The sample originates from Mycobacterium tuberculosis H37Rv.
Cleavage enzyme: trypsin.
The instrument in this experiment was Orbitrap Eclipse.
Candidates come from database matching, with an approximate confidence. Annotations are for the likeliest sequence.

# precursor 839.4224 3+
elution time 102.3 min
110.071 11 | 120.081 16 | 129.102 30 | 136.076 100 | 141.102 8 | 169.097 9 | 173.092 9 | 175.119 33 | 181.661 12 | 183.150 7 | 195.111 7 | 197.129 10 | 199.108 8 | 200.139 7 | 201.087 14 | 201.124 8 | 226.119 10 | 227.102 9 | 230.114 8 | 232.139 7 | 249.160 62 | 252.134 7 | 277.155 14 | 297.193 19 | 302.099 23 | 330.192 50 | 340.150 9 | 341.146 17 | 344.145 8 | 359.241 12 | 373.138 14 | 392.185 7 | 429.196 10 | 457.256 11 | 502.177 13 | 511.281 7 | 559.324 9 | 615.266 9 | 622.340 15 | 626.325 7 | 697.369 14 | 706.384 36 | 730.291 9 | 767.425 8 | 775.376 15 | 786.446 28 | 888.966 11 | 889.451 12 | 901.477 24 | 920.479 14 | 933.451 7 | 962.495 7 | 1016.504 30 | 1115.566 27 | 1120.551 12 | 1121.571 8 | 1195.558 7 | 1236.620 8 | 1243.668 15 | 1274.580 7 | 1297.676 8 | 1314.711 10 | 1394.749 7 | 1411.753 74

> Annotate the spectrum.
y1+	175.119
y3+	359.241
y5+	559.324
y7+	786.446
y8+	901.477
y9+	1016.504
y10+	1115.566
y11+	1243.668
y11++	622.340
y12+	1314.711
y13+	1411.753
y13++	706.384
y21++	1120.551
b2+	277.155
b3+	392.185
y12-NH3+	1297.676
y13-NH3+	1394.749
y13-H2O++	697.369
a2+	249.160
int. PA-CO	141.102
int. PA	169.097
int. AE-CO	173.092
int. VP	197.129
int. AK	200.139
int. AE	201.087
int. PAK	297.193
int. DDA	302.099
int. LDD	344.145
int. DDAA	373.138
int. AELD	429.196
immonium Y	136.076

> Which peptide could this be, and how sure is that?
YLDDAAELDVPAKVDDQVAEAIR (99%)

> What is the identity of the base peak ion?
Ion: immonium Y. m/z: 136.076. Corresponds to the immonium ion of tyrosine.

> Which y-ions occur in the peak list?
y1, y3, y5, y7, y8, y9, y10, y11, y12, y13 and y21.

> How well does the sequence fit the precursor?
The calculated m/z is 839.4220, so the error is +0.5 ppm.